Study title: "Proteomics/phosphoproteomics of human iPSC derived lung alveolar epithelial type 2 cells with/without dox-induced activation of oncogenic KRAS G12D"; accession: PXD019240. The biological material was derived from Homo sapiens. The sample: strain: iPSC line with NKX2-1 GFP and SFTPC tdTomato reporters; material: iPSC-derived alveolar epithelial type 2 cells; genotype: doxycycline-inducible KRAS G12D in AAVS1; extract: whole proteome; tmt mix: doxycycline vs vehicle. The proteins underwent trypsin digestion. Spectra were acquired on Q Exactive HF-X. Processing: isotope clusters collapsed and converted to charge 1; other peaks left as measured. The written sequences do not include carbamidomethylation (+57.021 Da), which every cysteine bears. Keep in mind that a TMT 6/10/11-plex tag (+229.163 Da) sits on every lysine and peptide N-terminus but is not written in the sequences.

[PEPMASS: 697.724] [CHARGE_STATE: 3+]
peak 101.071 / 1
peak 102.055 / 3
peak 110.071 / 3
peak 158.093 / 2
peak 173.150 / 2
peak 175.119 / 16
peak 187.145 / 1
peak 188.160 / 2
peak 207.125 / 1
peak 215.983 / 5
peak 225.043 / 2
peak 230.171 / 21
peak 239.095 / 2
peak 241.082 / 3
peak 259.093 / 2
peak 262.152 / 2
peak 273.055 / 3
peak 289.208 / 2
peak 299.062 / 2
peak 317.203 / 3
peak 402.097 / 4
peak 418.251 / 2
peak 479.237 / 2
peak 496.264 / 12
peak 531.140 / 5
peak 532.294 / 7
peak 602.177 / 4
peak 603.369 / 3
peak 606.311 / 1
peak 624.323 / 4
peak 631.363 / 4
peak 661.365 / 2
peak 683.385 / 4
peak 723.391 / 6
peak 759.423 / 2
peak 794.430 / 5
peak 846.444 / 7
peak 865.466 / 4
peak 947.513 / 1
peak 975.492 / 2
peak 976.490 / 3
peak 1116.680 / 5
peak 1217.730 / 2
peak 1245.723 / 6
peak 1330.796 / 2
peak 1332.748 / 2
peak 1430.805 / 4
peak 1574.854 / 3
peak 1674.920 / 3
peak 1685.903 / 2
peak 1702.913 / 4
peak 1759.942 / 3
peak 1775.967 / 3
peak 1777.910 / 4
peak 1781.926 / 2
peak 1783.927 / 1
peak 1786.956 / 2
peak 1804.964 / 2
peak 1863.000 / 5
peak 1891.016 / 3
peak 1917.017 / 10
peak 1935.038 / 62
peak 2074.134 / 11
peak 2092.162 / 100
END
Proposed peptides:
1. STNVQKEGQGSQTLR (confidence 0.99)
Calculated monoisotopic mass: 2090.1486 Da
Explained intensity: 26%
Backbone bonds with an ion: 11 of 14
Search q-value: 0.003
Protein: Proton-coupled zinc antiporter SLC30A9, mitochondrial (SLC30A9, Q6PML9)
Termini: one end was not made by the enzyme
What each peak is:
230.171,intact tag
175.119,y1
846.444,y8
532.294,b3
1245.723,b7
1116.680,b6
1702.913,b12
1430.805,b9
631.363,b4
317.203,b1
603.369,a4
102.055,E immonium
1574.854,b11
1674.920,a12
289.208,a1
759.423,b5
1217.730,a7
975.492,y9
418.251,b2
1332.748,y10
1685.903,b12-NH3
661.365,y6
158.093,y1-NH3
101.071,Q immonium